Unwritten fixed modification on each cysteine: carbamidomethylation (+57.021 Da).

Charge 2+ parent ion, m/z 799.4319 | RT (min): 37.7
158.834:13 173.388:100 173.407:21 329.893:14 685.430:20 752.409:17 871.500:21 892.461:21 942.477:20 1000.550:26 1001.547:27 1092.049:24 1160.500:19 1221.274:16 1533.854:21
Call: AVADQLEADGLQVLR
Match confidence: low, 60%
Peak annotations:
685.430: y6
871.500: y8
1000.550: y9
1001.547: y9 13C

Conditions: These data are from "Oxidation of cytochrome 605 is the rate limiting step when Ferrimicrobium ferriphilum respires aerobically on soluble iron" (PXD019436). Sample species: Ferrimicrobium acidiphilum DSM 19497. Sample details: run type: fraction series; strain: DSM 19497; material: cells; fraction: basic reverse phase fraction 07. Proteins were digested with trypsin. Measured on Orbitrap Fusion (HCD).